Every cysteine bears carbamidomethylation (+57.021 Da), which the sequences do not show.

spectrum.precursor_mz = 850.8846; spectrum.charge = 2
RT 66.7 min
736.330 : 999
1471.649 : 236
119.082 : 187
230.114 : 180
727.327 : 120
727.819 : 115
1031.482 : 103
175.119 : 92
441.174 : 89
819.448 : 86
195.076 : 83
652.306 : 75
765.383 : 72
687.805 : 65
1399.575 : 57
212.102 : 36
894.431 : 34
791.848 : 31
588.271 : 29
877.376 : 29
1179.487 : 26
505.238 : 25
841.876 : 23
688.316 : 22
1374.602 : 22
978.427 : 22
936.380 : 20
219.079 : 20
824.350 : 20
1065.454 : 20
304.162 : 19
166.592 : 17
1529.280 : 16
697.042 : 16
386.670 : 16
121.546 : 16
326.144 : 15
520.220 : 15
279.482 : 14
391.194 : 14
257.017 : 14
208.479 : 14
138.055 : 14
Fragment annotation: 175.119 -> y1, 304.162 -> y2, 391.194 -> y3, 505.238 -> y4, 652.306 -> y5, 765.383 -> y6, 894.431 -> y7, 1031.482 -> y8, 1374.602 -> y12, 687.805 -> y12 2+, 1471.649 -> y13, 736.330 -> y13 2+, 230.114 -> b2, 936.380 -> b9, 727.327 -> y13-H2O 2+, 727.819 -> y13-NH3 2+, 791.848 -> y14-NH3 2+, 212.102 -> b2-H2O, 841.876 -> p-H2O 2+, 326.144 -> PGGN internal, 441.174 -> PGGND internal
Rank 1: TQPGGNDHEIFNSER, probability 0.99
Mods: none; Calculated monoisotopic mass: 1699.7550 Da; Explained intensity: 76%; Bond coverage: 10 of 14

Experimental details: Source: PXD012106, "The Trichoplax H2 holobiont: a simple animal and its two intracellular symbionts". organism=Trichoplax sp. H2. Sample details: material: whole animals. Proteins were subjected to digestion with trypsin. Instrument: Q Exactive, HCD.